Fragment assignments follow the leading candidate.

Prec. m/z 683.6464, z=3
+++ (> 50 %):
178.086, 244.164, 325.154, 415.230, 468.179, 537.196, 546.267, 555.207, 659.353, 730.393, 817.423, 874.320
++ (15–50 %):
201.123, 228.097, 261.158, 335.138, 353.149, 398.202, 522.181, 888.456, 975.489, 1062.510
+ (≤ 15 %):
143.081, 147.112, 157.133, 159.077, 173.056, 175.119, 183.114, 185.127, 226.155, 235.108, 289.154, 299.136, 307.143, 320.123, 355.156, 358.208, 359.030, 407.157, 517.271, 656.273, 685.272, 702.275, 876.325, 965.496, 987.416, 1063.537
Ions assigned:
- 147.112: y1 +K
- 244.164: y2 +P
- 358.208: y3 +N
- 415.230: y4 +G
- 546.267: y5 +M
- 659.353: y6 +I
- 730.393: y7 +A
- 817.423: y8 +S
- 888.456: y9 +A
- 975.489: y10 +S
- 1062.510: y11 +S
- 353.149: b2 +[Acetyl]-YF
- 468.179: b3 +D
- 555.207: b4 +S
- 702.275: b5 +F
- 874.320: b7 +GD
- 987.416: b8 +L
- 226.155: y2-H2O
- 398.202: y4-NH3
- 335.138: b2-H2O
- 537.196: b4-H2O
- 178.086: a1
- 325.154: a2
- 157.133: int(AI-CO)
- 159.077: int(SA)
- 173.056: int(GD)
- 183.114: int(LS-H2O)
- 185.127: int(AI)
- 201.123: int(LS)
- 235.108: int(SF)
- 320.123: int(FGD)
- 407.157: int(DSFG)
Candidate sequences:
* [Acetyl]-YFDSFGDLSSASAIMGNPK (0.90)
PTMs: acetylation on the N-terminus | Chemical formula: C91H133N21O31S | Monoisotopic mass: 2047.9197 Da | Error: -1.1 ppm | Cleavages seen: 16 of 18 | Measured neutral mass: 2047.917 Da | Order not fixed by the main ion series: Y1-F2, G6-D7

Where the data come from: The sample material stems from Mus musculus. The enzyme used for digestion was trypsin. What were the spectra measured on? Q Exactive Plus.